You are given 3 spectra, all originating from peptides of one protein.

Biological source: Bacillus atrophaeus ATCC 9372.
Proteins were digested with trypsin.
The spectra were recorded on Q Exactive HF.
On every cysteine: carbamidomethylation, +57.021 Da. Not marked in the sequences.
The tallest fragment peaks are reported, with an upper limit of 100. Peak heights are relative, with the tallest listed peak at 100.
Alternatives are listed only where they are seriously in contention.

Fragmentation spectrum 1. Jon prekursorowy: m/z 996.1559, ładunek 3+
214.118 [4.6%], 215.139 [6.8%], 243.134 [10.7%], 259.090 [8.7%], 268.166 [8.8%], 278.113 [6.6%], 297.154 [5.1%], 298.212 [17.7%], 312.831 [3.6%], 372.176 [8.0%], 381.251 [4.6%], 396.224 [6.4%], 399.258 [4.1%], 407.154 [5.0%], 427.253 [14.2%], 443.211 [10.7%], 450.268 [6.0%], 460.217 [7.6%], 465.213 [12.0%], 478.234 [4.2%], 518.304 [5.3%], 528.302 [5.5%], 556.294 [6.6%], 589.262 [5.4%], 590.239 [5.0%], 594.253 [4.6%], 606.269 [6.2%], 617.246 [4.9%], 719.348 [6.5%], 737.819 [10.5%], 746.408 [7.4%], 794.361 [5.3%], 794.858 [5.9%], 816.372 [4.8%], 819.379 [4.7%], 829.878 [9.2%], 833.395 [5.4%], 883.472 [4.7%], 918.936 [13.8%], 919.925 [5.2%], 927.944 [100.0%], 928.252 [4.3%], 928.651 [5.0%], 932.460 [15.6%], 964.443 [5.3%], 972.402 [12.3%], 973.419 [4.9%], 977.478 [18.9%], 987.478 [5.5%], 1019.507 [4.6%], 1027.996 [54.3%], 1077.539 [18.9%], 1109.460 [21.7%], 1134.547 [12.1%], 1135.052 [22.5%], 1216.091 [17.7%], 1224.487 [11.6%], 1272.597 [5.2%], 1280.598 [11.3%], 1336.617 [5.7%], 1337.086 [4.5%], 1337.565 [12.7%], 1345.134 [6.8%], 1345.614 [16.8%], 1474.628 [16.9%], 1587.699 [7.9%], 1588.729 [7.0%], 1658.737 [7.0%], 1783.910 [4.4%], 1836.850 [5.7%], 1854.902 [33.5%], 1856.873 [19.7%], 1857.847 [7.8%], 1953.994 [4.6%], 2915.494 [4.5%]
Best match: ALIEEYNVTVPVAIHLDHGSSFESCAK (high)
Peak identities: NV internal (214.118), IE-CO internal (215.139), IE internal (243.134), EE internal (259.090), PVA internal (268.166), YN internal (278.113), b3 (298.212), IEE internal (372.176), a4 (399.258), EYN internal (407.154), b4 (427.253), y4 (465.213), PVAIH internal (518.304), a5 (528.302), b5 (556.294), y5 (594.253), b6 (719.348), y13++ (737.819), y14++ (794.361), y14++ isotope (794.858), b7-NH3 (816.372), y15++ (829.878), b7 (833.395), y17-H2O++ (918.936), y17++ (927.944), b8 (932.460), y9 (972.402), y18++ (977.478), y19-NH3++ (1019.507), y19++ (1027.996), y20++ (1077.539), y10 (1109.460), y21++ (1134.547), y21++ isotope (1135.052), y22++ (1216.091), y11 (1224.487), y23++ (1280.598), y24-NH3++ (1336.617), y12 (1337.565), y24++ (1345.134), y13 (1474.628), y14 (1587.699), y15 (1658.737), y17-H2O (1836.850), y17 (1854.902)

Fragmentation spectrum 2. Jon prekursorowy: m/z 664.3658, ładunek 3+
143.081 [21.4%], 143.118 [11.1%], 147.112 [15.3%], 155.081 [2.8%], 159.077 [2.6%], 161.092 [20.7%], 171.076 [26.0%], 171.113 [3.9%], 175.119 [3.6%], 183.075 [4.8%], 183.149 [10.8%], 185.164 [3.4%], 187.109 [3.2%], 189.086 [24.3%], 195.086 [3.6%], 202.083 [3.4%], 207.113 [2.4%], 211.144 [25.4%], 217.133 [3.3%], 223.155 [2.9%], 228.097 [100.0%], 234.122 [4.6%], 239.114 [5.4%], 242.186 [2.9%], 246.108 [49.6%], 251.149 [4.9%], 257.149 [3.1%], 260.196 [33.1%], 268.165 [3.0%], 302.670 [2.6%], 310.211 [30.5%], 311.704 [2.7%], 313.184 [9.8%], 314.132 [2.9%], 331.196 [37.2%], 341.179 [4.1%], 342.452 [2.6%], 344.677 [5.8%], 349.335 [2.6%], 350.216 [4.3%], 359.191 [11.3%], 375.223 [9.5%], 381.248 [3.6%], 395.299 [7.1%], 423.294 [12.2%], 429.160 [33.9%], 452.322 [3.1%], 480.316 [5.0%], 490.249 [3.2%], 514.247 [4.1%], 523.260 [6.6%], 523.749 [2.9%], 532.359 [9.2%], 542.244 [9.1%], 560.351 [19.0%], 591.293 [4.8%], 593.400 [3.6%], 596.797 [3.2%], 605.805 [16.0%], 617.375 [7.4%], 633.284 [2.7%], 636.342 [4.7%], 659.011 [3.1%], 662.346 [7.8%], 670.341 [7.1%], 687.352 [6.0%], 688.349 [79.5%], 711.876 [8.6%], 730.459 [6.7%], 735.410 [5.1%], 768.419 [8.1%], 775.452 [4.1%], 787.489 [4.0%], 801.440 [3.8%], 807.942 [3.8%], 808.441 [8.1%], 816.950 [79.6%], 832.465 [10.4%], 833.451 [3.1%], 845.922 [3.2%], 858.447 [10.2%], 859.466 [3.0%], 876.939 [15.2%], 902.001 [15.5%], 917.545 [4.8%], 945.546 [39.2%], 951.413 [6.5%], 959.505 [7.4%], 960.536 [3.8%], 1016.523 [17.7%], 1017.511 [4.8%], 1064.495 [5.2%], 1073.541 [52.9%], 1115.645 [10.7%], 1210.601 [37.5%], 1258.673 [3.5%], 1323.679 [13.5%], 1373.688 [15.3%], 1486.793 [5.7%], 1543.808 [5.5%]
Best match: STGLPLVLHGGTGIPTDDIK (high)
Peak identities: GL-CO internal (143.118), y1 (147.112), TG internal (159.077), a2 (161.092), b2-H2O (171.076), GL internal (171.113), LP-CO internal (183.149), b2 (189.086), HG internal (195.086), LP internal (211.144), LH-CO internal (223.155), b3-H2O (228.097), y2-H2O (242.186), b3 (246.108), LH internal (251.149), y2 (260.196), GLP internal (268.165), PLV internal (310.211), PTD internal (314.132), a4 (331.196), b4-H2O (341.179), y6++ (344.677), VLH internal (350.216), b4 (359.191), y3 (375.223), GLPL internal (381.248), LPLV internal (423.294), PTDD internal (429.160), y4 (490.249), PTDDI internal (542.244), PLVLH internal (560.351), y5 (591.293), y12-H2O++ (596.797), y12++ (605.805), PLVLHG internal (617.375), y13++ (662.346), y6-H2O (670.341), y6 (688.349), y14++ (711.876), y15++ (768.419), y7 (801.440), y16-H2O++ (807.942), y16-NH3++ (808.441), y16++ (816.950), y8 (858.447), y18++ (902.001), y9 (959.505), y10 (1016.523), y11 (1073.541), y12 (1210.601), y13 (1323.679)

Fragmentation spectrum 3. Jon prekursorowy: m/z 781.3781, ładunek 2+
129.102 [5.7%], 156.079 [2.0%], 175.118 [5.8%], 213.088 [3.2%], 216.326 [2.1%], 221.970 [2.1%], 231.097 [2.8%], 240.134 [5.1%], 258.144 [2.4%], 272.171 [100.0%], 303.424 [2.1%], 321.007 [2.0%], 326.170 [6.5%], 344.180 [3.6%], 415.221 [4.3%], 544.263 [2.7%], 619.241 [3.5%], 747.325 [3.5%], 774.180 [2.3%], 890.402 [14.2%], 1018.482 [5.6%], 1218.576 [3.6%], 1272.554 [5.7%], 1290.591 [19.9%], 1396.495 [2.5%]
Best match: ETLAEKPNEYDPR (high)
Peak identities: y1 (175.118), b2-H2O (213.088), b2 (231.097), EK-H2O internal (240.134), EK internal (258.144), y2 (272.171), b3-H2O (326.170), b3 (344.180), b4 (415.221), b5 (544.263), y7 (890.402), y8 (1018.482), y10 (1218.576), b11-H2O (1272.554), b11 (1290.591)

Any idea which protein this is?
Fructose-bisphosphate aldolase (BATR1942_16520, A0ABN3ZGP5).

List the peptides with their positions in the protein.
ALIEEYNVTVPVAIHLDHGSSFESCAK (69-95), STGLPLVLHGGTGIPTDDIK (201-220), ETLAEKPNEYDPR (246-258).

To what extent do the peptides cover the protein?
60 of 285 residues (21%).